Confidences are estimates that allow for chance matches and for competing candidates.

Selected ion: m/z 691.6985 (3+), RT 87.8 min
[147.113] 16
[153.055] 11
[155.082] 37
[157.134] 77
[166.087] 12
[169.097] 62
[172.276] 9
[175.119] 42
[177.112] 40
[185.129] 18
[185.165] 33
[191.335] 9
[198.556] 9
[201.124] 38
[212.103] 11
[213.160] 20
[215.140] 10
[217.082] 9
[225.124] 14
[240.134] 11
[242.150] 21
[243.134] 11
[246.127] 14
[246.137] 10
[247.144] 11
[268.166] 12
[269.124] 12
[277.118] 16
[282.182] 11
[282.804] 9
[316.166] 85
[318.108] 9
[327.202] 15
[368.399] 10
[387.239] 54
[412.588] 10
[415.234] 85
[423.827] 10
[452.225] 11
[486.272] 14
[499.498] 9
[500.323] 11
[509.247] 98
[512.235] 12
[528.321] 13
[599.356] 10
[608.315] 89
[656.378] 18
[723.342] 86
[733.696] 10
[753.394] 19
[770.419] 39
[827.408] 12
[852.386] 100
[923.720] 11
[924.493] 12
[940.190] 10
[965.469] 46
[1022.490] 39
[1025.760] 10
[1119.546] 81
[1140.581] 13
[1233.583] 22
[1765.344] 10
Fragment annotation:
m/z 175.119: y1 +R
m/z 452.225: y3 +NY
m/z 509.247: y4 +G
m/z 608.315: y5 +V
m/z 723.342: y6 +D
m/z 852.386: y7 +E
m/z 965.469: y8 +L
m/z 1022.490: y9 +G
m/z 1119.546: y10 +P
m/z 1233.583: y11 +N
m/z 185.129: b2 +AL
m/z 282.182: b3 +P
m/z 599.356: b6 +AFV
m/z 157.134: a2
m/z 155.082: internal PG
m/z 169.097: internal PA
m/z 185.165: internal VI-CO
m/z 212.103: internal NP
m/z 213.160: internal VI
m/z 215.140: internal LE-CO
m/z 225.124: internal LE-H2O
m/z 242.150: internal IQ
m/z 243.134: internal LE
m/z 247.144: internal FV
m/z 268.166: internal PGL
m/z 269.124: internal NPG
m/z 316.166: internal PAF
m/z 415.234: internal PAFV
m/z 512.235: internal PGLED
m/z 528.321: internal PAFVI
m/z 656.378: internal PAFVIQ
Potential peptides:
* ALPAFVIQNPGLEDVGNYR, almost certain, 99%
Mods: none
Molecular formula: C94H145N25O28
Mass error: +2.2 ppm
Specificity: one end was not made by the enzyme
Residues whose order the peaks leave open: A1-L2, A4-V6, I7-Q8, N17-Y18

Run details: enzyme=trypsin. Mass spectrometer: Q Exactive.